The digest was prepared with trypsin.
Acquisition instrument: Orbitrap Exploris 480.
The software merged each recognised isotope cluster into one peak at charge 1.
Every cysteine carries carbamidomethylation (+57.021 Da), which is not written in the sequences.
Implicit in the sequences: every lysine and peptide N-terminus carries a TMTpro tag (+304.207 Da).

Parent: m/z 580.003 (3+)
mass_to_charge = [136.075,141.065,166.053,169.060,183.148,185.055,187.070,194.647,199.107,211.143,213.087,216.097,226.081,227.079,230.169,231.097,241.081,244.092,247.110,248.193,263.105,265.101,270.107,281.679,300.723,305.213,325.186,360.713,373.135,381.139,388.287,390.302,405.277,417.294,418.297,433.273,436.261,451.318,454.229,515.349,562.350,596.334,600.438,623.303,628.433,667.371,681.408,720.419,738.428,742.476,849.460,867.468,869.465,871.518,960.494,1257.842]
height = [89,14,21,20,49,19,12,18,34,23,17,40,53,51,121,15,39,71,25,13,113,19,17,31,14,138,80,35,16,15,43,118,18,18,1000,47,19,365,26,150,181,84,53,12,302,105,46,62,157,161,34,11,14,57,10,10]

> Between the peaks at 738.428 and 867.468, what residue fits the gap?
A residue mass of 129.043, that of glutamate (E), matches the observed gap of 129.040.

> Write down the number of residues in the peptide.
Peptide length = 10 residues.

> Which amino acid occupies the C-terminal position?
It is lysine (K).

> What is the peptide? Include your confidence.
1) IPINEEGTEK, very strong

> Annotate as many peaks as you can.
418.297  b1
451.318  y1
628.433  b3
562.350  y2-H2O
742.476  b4
738.428  y4
515.349  b2
305.213  cleaved tag
390.302  a1
325.186  int(PIN)
244.092  int(NE)
720.419  y4-H2O
871.518  b5
600.438  a3
226.081  int(NE-H2O)
183.148  int(PI-CO)
681.408  y3
216.097  int(NE-CO)
360.713  y4-H2O++
849.460  y5-H2O
281.679  y2-H2O++
454.229  int(PINE)
211.143  int(PI)
169.060  int(EG-H2O)
213.087  int(TE-H2O)
373.135  int(NEE)
231.097  int(TE)
187.070  int(EG)
867.468  y5

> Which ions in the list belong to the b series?
b1, b2, b3, b4 and b5.